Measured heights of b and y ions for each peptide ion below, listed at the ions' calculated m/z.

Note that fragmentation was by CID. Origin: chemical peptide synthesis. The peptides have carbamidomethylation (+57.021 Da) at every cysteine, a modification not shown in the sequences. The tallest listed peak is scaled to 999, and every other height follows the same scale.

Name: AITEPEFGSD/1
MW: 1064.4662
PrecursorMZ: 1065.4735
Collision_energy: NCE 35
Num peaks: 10
425.167 50 y4
512.271 10 b5
641.314 70 b6
651.262 999 y6
780.305 100 y7
788.383 250 b7
845.404 250 b8
881.352 170 y8
932.436 370 b9
994.436 20 y9

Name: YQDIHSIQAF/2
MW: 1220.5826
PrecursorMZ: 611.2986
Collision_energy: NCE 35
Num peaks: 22
237.123 200 y2
292.129 120 b2
329.153 20 b5++
365.182 90 y3
407.156 50 b3
408.224 10 y7++
429.211 40 b7++
465.738 20 y8++
478.266 30 y4
493.241 290 b8++
520.240 250 b4
528.759 999 b9++
529.767 320 y9++
565.298 50 y5
657.299 110 b5
702.357 90 y6
744.331 40 b6
815.441 40 y7
857.415 220 b7
930.468 160 y8
985.474 500 b8
1056.511 150 b9

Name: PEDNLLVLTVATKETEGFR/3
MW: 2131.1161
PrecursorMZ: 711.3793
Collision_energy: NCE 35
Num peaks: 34
227.103 70 b2
342.130 70 b3
369.674 10 y6++
379.209 70 y3
433.722 20 y7++
456.173 60 b4
484.246 40 y8++
508.251 40 y4
519.764 40 y9++
569.257 130 b5
609.299 110 y5
619.822 120 y11++
676.364 190 y12++
682.341 90 b6
697.898 30 b13++
725.899 210 y13++
738.342 190 y6
762.419 20 b14++
781.409 60 b7
782.441 500 y14++
838.983 70 y15++
866.437 110 y7
877.465 30 b16++
894.493 30 b8
896.004 170 y16++
953.518 999 y17++
967.484 150 y8
979.509 30 b18++
995.541 20 b9
1018.039 360 y18++
1038.521 140 y9
1137.590 40 y10
1238.638 50 y11
1351.722 40 y12

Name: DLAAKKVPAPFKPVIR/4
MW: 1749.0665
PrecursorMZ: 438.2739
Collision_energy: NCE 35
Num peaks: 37
175.119 20 y1
229.118 80 b2
242.666 130 y4++
286.185 20 y7+++
288.203 30 y2
300.155 30 b3
342.215 360 y9+++
363.729 90 b7++
371.193 20 b4
375.238 90 y10+++
380.247 20 y6++
387.271 40 y3
412.255 20 b8++
417.936 50 y11+++
422.924 40 b12+++
428.774 250 y7++
447.774 20 b9++
455.275 20 b13+++
460.634 40 y12+++
464.292 50 y8++
484.324 250 y4
488.298 10 b14+++
496.300 10 b10++
499.287 30 b5
507.992 999 y14+++
512.819 340 y9++
525.992 30 b15+++
545.687 30 y15+++
562.353 50 y10++
569.835 50 b11++
612.419 20 y5
626.400 20 y11++
627.382 70 b6
633.882 70 b12++
726.451 70 b7
759.488 10 y6
856.540 10 y7

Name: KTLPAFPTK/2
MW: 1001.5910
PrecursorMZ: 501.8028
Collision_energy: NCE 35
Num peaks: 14
147.113 23 y1
230.150 70 b2
248.160 23 y2
330.689 46 y6++
343.234 139 b3
345.213 256 y3
387.231 70 y7++
563.319 23 y5
658.392 116 b6
660.372 976 y6
755.445 23 b7
773.456 488 y7
856.493 279 b8
874.503 999 y8

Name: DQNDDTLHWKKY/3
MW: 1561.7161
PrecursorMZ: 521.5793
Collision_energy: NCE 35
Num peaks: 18
182.081 20 y1
244.093 130 b2
310.176 30 y2
312.679 10 y4++
358.136 20 b3
381.208 40 y5++
438.271 30 y3
470.194 10 b8++
473.163 30 b4
488.274 170 y7++
545.788 80 y8++
588.190 20 b5
603.301 280 y9++
624.350 30 y4
627.281 30 b10++
660.323 999 y10++
691.328 40 b11++
761.409 10 y5

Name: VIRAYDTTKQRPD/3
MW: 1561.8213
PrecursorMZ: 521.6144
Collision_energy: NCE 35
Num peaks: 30
185.134 40 b3++
213.160 60 b2
231.098 170 y2
258.132 10 y4++
302.184 10 b5++
322.180 180 y5++
359.698 10 b6++
369.261 40 b3
372.704 110 y6++
387.199 130 y3
410.222 80 b7++
423.227 999 y7++
440.298 30 b4
480.741 40 y8++
515.257 539 y4
562.273 20 y9++
588.822 170 b10++
597.791 70 y10++
603.361 70 b5
643.352 310 y5
666.873 240 b11++
675.842 70 y11++
715.399 30 b12++
718.388 899 b6
732.384 40 y12++
744.400 80 y6
819.436 110 b7
845.448 20 y7
920.484 180 b8
1048.579 20 b9

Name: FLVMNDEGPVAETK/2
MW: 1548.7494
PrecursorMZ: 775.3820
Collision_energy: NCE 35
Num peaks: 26
248.160 100 y2
261.160 240 b2
360.228 240 b3
377.203 130 y3
415.716 40 y8++
448.240 460 y4
491.269 60 b4
530.251 10 y10++
547.309 20 y5
595.772 70 y11++
605.312 60 b5
644.361 230 y6
645.306 629 y12++
701.383 629 y7
720.339 170 b6
830.425 370 y8
849.381 110 b7
906.403 60 b8
945.452 380 y9
1059.495 839 y10
1102.524 300 b10
1173.561 270 b11
1190.536 999 y11
1289.604 350 y12
1302.604 200 b12
1403.651 60 b13